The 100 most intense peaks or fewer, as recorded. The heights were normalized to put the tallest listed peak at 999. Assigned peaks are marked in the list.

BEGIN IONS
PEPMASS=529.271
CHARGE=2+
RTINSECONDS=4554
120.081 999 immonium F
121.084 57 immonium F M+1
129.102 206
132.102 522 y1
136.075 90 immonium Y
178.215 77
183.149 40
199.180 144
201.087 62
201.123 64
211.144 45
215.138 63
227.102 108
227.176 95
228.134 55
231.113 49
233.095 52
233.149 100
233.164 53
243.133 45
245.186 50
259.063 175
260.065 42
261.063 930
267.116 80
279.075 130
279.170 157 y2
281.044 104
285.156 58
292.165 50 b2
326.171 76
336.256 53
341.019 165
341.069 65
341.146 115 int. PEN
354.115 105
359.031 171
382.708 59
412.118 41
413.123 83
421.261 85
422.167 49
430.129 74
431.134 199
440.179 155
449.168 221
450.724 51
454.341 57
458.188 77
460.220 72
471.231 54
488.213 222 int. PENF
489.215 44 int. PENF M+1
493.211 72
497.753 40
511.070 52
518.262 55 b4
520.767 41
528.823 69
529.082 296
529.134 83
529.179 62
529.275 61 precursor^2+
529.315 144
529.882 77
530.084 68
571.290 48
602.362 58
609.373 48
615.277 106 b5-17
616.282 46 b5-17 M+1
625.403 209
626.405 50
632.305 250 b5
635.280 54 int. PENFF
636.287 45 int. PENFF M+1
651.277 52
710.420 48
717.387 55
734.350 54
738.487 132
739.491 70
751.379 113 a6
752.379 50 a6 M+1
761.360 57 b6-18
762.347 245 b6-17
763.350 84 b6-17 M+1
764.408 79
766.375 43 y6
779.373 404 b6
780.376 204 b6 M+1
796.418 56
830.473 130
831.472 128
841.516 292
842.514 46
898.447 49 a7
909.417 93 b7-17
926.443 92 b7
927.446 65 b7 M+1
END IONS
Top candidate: KYPENFFL (confidence 0.98)
Bonds covered: 5 of 7; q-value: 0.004; Neutral mass: 1056.527 Da; Stretches of unproven order: K1-Y2, P3-E4

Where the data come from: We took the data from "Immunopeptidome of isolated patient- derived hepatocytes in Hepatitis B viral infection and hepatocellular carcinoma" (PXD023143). Sample source (organism): Homo sapiens. Recorded for this sample: extract: HLA-I bound peptides (immunoprecipitation). Which protease was used? None; the peptides were measured undigested. The spectra come from Orbitrap Fusion Lumos, and fragmentation was by HCD.